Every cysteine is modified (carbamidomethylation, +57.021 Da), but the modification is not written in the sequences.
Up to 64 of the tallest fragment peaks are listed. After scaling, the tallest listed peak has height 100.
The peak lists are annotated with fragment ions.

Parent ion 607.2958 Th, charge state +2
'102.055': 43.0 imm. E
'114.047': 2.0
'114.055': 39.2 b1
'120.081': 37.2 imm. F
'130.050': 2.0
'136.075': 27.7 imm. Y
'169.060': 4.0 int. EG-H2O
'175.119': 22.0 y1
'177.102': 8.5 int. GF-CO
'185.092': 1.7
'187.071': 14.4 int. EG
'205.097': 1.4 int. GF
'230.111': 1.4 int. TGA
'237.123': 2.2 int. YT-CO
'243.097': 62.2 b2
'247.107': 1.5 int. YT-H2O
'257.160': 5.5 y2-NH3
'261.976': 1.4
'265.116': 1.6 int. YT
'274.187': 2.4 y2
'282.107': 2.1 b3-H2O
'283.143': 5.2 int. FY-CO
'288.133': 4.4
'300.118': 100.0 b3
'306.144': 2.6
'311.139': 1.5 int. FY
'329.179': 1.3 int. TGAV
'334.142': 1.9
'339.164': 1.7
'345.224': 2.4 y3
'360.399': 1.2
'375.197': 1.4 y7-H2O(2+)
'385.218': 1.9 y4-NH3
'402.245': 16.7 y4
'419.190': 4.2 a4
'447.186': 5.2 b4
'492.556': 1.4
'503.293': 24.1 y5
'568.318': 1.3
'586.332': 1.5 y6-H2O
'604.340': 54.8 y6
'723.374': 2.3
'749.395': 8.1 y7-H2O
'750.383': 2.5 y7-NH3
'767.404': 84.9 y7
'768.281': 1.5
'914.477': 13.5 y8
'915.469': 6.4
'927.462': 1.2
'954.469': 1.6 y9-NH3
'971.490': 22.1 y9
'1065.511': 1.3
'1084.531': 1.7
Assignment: (ac)-AEGFYTTGAVR
Conf.: 99%
Mods: acetylation on the N-terminus
Theoretical neutral mass: 1212.5775 Da
Precursor mass error: -0.4 ppm
Share of listed intensity explained: 95%
Bond coverage: 10 of 10
Source protein: Myelin proteolipid protein (PLP1, P60201)
Measured neutral mass: 1212.577 Da

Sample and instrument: Species: Homo sapiens. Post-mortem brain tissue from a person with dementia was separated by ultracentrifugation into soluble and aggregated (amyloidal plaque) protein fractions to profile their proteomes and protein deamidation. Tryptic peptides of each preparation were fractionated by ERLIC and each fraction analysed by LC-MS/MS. The sample: run type: fraction series; material: post-mortem brain tissue; clinical group: dementia; fraction: ERLIC fraction 06. Fragmentation type: HCD.